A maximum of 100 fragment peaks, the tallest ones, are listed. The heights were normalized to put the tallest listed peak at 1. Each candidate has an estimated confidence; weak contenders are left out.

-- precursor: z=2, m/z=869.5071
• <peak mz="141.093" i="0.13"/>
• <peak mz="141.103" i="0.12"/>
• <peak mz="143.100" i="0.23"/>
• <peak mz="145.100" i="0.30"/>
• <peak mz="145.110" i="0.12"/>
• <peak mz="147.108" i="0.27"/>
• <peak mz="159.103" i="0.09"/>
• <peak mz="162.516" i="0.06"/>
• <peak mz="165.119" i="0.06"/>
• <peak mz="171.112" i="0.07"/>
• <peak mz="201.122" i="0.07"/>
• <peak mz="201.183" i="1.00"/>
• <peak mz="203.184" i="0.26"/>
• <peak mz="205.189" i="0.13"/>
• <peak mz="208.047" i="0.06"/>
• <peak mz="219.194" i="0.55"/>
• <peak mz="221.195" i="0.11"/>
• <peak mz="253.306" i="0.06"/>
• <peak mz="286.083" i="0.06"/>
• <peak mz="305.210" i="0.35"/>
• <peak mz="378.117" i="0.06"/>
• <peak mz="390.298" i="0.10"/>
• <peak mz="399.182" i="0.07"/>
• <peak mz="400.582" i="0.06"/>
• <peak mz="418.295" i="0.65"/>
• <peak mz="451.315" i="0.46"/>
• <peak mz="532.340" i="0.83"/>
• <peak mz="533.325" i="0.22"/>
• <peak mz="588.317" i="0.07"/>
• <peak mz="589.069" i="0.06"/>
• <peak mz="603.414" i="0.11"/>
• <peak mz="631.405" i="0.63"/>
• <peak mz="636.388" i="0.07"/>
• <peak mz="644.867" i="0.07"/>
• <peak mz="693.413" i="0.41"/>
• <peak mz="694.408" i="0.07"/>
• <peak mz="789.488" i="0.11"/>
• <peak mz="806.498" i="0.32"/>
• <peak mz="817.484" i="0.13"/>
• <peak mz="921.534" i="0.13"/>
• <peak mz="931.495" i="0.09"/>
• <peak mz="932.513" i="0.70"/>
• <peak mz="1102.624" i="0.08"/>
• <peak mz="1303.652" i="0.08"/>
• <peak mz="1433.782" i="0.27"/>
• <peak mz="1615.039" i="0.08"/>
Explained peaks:
451.32: y1 +K(itraq8)
636.39: y3 +GQ
693.41: y4 +G
806.50: y5 +I
921.53: y6 +D
418.30: b1 +(itraq8)-L
532.34: b2 +N
631.41: b3 +V
817.48: b4 +W
932.51: b5 +D
1102.62: b7 +IG
390.30: a1
603.41: a3
789.49: a4
171.11: int IG
305.21: whole tag
Potential peptides:
#1 (itraq8)-LNVWDIGGQK(itraq8), 99%
Modified residues: an iTRAQ 8-plex tag on the N-terminus and an iTRAQ 8-plex tag on K10
Formula: C65[13C]14H128N20[15N]2O21
Theoretical neutral mass: 1737.0035 Da
Mass error: -2.2 ppm
Backbone bonds with an ion: 8 of 9
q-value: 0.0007
Measured neutral mass: 1737.000 Da

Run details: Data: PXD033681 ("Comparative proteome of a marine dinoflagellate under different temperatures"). Taxon: Prorocentrum donghaiense. Proteins were subjected to digestion with trypsin. Acquisition details: instrument Q Exactive, fragmentation HCD.